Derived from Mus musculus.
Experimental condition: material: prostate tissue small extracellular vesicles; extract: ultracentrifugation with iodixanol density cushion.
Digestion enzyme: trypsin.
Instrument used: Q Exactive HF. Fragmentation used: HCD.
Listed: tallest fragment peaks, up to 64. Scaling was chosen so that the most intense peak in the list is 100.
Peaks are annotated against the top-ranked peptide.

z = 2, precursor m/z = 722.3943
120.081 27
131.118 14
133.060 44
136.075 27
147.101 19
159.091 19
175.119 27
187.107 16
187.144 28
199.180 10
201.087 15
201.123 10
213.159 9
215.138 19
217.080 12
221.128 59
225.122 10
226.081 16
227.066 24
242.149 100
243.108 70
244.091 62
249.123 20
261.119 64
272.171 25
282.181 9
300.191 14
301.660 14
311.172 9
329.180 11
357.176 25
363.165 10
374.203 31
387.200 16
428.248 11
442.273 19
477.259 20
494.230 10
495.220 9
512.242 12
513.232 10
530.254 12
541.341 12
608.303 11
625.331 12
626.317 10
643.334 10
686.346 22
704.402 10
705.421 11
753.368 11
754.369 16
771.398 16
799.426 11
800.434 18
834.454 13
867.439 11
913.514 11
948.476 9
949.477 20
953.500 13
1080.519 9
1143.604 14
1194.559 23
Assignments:
y1 +N	133.060
y2 +Q	261.119
y3 +L	374.203
b2 +TL	215.138
b3 +N	329.180
b5 +NS	530.254
b6 +L	643.334
b7 +Q	771.398
y2-H2O	243.108
y2-NH3	244.091
y3-NH3	357.176
b3-H2O	311.172
b5-H2O	512.242
b5-NH3	513.232
b6-H2O	625.331
b6-NH3	626.317
b7-NH3	754.369
b9-H2O	953.500
a2	187.144
internal-ISV-H2O	282.181
internal-ISV	300.191
internal-QISV	428.248
Best hit: TLNNSLQISVLQN
Confidence: 99%
Chemical formula: C61H106N18O22
Calculated monoisotopic mass: 1442.7729 Da
Intensity explained: 40%
Bond coverage: 8 of 12
Measured neutral mass: 1442.774 Da